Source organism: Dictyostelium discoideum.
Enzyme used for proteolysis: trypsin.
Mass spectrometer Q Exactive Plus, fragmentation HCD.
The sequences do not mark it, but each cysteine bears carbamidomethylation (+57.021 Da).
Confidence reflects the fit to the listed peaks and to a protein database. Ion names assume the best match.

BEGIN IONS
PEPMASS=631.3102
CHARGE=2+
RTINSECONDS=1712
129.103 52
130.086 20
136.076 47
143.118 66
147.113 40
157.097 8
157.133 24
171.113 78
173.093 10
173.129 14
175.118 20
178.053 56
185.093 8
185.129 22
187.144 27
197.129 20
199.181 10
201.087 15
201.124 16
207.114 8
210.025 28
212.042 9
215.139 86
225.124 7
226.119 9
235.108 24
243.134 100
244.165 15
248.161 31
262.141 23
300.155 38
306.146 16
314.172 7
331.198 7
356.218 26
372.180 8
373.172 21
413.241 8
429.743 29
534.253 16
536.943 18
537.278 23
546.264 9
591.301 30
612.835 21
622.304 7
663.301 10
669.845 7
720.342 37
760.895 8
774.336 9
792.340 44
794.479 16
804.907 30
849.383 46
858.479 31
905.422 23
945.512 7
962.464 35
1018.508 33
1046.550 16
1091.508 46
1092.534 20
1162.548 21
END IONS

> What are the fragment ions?
b2 (171.113), a2 (143.118), y1-H2O (129.103), y9 (1091.508), y7 (849.383), y1 (147.113), b3 (300.155), y6 (720.342), y8 (962.464), y5 (591.301), y2 (262.141), y3-H2O (373.172), y10 (1162.548), y1-NH3 (130.086), y9^2+ (546.264), ELE internal (372.180), b4 (413.241), precursor-H2O^2+ (622.304), AEL internal (314.172)

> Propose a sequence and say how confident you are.
VAELEESLEDK
Assignment confidence: very strong

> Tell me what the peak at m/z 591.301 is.
Peak m/z 591.301 -> y5: the last 5 residues (SLEDK), charge 1+.